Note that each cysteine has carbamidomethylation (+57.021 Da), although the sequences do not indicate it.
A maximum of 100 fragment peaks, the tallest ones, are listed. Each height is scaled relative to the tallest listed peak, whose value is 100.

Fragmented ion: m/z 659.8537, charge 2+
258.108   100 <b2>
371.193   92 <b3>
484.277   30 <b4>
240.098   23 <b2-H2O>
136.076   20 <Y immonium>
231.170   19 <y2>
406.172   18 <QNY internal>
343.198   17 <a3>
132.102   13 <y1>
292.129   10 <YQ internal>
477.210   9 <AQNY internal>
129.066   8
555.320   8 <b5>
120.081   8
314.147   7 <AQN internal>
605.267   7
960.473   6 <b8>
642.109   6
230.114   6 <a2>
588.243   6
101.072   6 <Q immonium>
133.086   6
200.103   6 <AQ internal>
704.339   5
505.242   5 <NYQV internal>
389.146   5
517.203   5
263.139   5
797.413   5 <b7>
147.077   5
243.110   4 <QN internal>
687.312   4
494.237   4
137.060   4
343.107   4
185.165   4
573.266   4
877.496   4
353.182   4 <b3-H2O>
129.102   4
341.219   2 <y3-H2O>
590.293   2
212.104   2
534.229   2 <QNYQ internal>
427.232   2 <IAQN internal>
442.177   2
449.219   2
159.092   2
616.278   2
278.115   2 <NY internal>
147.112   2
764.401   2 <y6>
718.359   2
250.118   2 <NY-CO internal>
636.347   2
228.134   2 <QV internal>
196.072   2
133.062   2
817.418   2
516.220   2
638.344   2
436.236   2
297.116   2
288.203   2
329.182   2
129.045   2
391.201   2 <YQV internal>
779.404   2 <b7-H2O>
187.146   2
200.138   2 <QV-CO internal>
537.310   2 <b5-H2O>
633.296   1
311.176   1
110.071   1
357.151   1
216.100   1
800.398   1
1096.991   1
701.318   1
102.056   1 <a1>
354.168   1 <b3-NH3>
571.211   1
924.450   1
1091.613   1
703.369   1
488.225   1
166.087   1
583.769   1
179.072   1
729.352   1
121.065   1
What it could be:
* (fo)-TQLIAQNYQVI | high
Calculated monoisotopic mass: 1317.6929 Da; Matched intensity: 73%; Bonds covered: 8 of 10; Precursor neutral mass: 1317.693 Da

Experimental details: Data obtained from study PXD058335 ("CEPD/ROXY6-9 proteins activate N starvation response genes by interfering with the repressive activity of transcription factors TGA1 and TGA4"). Sample species: Arabidopsis thaliana. The sample: strain: Col-0; material: root; treatment: biotin 150 µM, 1 h; extract: streptavidin pull-down of biotinylated proteins. The proteins were cleaved with trypsin. MS instrument: Q Exactive HF. Charge deconvolution was applied to those fragments whose charge was readable.